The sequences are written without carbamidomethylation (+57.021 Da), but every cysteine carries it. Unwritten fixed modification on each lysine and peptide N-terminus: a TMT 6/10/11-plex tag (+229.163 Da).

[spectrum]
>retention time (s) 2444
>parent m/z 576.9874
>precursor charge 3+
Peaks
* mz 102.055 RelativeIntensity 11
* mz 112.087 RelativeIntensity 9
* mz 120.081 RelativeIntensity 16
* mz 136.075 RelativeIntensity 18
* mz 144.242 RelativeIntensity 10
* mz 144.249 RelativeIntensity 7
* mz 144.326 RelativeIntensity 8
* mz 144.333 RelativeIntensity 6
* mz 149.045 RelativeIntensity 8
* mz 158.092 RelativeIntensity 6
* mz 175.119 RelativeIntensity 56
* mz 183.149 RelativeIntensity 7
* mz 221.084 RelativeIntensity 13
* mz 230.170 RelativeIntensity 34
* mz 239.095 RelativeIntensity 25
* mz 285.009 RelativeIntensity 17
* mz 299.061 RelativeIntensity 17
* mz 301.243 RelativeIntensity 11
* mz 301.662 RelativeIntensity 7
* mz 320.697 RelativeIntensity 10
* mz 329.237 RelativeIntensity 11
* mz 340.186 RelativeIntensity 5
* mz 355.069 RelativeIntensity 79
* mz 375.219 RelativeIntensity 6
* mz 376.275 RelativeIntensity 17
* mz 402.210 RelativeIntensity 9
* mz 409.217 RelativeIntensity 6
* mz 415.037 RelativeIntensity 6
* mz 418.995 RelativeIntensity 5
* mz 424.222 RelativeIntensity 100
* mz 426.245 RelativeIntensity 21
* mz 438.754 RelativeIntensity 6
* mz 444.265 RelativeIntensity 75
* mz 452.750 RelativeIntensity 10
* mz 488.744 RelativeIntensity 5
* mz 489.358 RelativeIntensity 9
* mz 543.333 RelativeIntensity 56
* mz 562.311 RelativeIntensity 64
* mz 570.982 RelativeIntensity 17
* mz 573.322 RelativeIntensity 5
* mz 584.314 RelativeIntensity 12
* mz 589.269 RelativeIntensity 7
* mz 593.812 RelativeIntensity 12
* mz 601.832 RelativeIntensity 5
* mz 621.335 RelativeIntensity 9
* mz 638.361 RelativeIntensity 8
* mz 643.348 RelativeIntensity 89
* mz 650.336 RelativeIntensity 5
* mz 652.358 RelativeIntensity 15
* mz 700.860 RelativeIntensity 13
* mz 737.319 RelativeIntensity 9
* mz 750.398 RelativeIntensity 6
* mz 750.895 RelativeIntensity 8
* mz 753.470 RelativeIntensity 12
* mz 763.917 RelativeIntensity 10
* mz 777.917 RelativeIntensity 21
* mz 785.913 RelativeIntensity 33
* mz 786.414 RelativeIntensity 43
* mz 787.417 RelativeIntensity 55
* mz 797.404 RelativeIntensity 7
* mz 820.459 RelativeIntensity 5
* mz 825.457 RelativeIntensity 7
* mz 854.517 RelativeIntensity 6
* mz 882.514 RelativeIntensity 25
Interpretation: VDVPIELQGTPPGR and a sodium ion in place of a proton (+21.982 Da), position not fixed by the fragments, 90%
From protein: Large ribosomal subunit protein bL25 (rplY, A0A6P1ZMI1)
Species: Oceanidesulfovibrio marinus
Observed mass: 1727.940 Da
Identified fragments: 175.119 [y1+] | 426.245 [y4+] | 584.314 [y6+] | 825.457 [y8+] | 488.744 [y9++] | 593.812 [y11++] | 643.348 [y12++] | 700.860 [y13++] | 329.237 [b1+] | 444.265 [b2+] | 543.333 [b3+] | 753.470 [b5+] | 158.092 [y1-NH3+] | 409.217 [y4-NH3+] | 301.243 [a1+] | 570.982 [precursor-H2O+++] | 112.087 [imm R-NH3] | 230.170 [intact tag]

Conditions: Species sampled: Oceanidesulfovibrio marinus. Sample details: run type: fraction series; strain: CS1; material: cells. Proteolysis was carried out with trypsin. The instrument in this experiment was Q Exactive Plus; ions were fragmented by HCD.